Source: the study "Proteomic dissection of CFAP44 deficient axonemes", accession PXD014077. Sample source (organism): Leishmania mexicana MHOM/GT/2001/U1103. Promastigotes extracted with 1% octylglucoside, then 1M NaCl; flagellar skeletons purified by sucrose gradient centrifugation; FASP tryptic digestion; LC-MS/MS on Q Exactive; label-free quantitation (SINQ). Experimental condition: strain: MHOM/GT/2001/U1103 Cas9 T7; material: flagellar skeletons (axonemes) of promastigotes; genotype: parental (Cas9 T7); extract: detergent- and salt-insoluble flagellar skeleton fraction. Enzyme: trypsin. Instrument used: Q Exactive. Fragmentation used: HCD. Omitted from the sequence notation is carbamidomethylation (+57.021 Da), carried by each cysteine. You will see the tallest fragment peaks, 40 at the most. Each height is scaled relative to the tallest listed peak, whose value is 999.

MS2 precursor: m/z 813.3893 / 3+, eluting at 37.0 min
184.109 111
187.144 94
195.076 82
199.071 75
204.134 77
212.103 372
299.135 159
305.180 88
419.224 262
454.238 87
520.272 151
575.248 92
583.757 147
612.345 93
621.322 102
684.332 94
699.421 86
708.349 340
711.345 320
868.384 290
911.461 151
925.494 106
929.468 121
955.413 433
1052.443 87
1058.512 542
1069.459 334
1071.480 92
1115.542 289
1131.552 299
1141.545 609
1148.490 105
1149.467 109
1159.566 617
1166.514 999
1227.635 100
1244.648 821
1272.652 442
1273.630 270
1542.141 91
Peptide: ESTIDRLNETIPNSCSTTNTGK 99%
Mass error: +2.9 ppm | Share of listed intensity explained: 79% | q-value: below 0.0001 | Source protein: Paraflagellar rod component (LMXM_18_1640, E9ARU9) | Residues: 25-46 | Protein's organism: Leishmania mexicana | Order taken from the database: E1-N8, G21-K22
Matched peaks: 204.134: y2, 305.180: y3, 419.224: y4, 520.272: y5, 621.322: y6, 708.349: y7, 868.384: y8, 955.413: y9, 1069.459: y10, 1166.514: y11, 583.757: y11(2+), 929.468: b8, 1058.512: b9, 1159.566: b10, 1272.652: b11, 1052.443: y10-NH3, 1148.490: y11-H2O, 1149.467: y11-NH3, 575.248: y11-NH3(2+), 199.071: b2-H2O, 684.332: b6-H2O, 911.461: b8-H2O, 1141.545: b10-H2O, 1244.648: a11, 184.109: PN-CO internal, 212.103: PN internal, 299.135: PNS internal